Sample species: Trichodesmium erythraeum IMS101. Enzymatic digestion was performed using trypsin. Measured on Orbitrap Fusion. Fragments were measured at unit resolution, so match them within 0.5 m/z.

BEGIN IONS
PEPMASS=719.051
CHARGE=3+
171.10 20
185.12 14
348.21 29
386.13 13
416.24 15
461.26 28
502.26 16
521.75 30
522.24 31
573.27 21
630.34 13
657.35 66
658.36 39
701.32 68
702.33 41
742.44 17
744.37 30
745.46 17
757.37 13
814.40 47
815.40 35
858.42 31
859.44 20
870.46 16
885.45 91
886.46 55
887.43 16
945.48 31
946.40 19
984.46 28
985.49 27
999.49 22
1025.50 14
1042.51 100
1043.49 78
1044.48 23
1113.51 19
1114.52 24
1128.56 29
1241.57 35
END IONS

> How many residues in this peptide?
The peptide is 21 residues long.

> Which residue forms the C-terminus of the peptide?
Lysine (K)

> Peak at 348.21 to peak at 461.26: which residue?
The observed gap, 113.05, agrees with the residue mass of leucine or isoleucine (L/I), 113.08.

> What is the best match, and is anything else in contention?
KPEFQAIAVEPSNSPVLSGGK (0.99)

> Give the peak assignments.
348.21 = y4; 461.26 = y5 +L; 657.35 = y7 +PV; 744.37 = y8 +S; 858.42 = y9 +N; 945.48 = y10 +S; 1042.51 = y11 +P; 522.24 = y11(2+); 502.26 = b4; 630.34 = b5 +Q; 701.32 = b6 +A; 814.40 = b7 +I; 885.45 = b8 +A; 984.46 = b9 +V; 1113.51 = b10 +E; 1025.50 = y11-17; 702.33 = b6 13C; 745.46 = y8 13C; 859.44 = y9 13C; 886.46 = b8 13C; 946.40 = y10 13C; 1043.49 = y11 13C